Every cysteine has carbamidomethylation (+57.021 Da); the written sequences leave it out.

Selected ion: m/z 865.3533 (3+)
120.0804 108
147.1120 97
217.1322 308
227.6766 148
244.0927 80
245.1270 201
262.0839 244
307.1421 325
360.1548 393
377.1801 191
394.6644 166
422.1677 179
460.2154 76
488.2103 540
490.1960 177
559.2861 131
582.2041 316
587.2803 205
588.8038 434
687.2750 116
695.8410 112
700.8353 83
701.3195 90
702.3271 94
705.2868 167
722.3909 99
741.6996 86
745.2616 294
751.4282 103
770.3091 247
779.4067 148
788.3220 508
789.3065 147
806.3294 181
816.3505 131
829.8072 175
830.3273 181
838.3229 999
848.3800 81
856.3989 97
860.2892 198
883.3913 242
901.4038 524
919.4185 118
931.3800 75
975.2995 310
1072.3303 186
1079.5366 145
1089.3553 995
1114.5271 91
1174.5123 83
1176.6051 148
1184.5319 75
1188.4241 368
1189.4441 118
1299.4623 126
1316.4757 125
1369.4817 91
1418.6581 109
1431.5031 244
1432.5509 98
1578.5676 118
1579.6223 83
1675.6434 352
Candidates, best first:
  TCLDGSATIPFDQVNDDYCDCK 0.99
Modifications: only the fixed ones; Chemical formula: C106H160N28O42S3; Calculated monoisotopic mass: 2593.0407 Da; Explained intensity: 70%; Cleavages seen: 17 of 21; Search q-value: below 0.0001; Protein match: Glucosidase 2 subunit beta (PRKCSH, P14314); Organism: Homo sapiens; Precursor neutral mass: 2593.038 Da; Cleavage: one end was not made by the enzyme; Residues whose order the peaks leave open: T1-C2, L3-D4, G5-A7
Fragment annotation:
120.0804 108 Imm-F
147.1120 97 y1
217.1322 308 PF-CO internal
227.6766 148 unknown
244.0927 80 DQ internal
245.1270 201 PF internal
262.0839 244 b2
307.1421 325 y2
360.1548 393 PFD internal
377.1801 191 unknown
394.6644 166 unknown
422.1677 179 y3
460.2154 76 unknown
488.2103 540 PFDQ internal
490.1960 177 b4
559.2861 131 unknown
582.2041 316 y4
587.2803 205 PFDQV internal
588.8038 434 unknown
687.2750 116 b7-H2O
695.8410 112 unknown
700.8353 83 unknown
701.3195 90 PFDQVN internal
702.3271 94 unknown
705.2868 167 b7
722.3909 99 unknown
741.6996 86 unknown
745.2616 294 y5
751.4282 103 unknown
770.3091 247 unknown
779.4067 148 unknown
788.3220 508 b8-H2O
789.3065 147 unknown
806.3294 181 b8
816.3505 131 unknown
829.8072 175 y13-NH3++
830.3273 181 unknown
838.3229 999 y13++
848.3800 81 unknown
856.3989 97 unknown
860.2892 198 y6
883.3913 242 unknown
901.4038 524 b9-H2O
919.4185 118 b9
931.3800 75 unknown
975.2995 310 y7
1072.3303 186 y8-NH3
1079.5366 145 unknown
1089.3553 995 y8
1114.5271 91 unknown
1174.5123 83 unknown
1176.6051 148 unknown
1184.5319 75 unknown
1188.4241 368 y9
1189.4441 118 unknown
1299.4623 126 y10-NH3
1316.4757 125 y10
1369.4817 91 unknown
1418.6581 109 unknown
1431.5031 244 y11
1432.5509 98 unknown
1578.5676 118 y12
1579.6223 83 unknown
1675.6434 352 y13

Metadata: Organism of origin: Homo sapiens. Digest: trypsin. Instrument and fragmentation method: Orbitrap Exploris 480, HCD.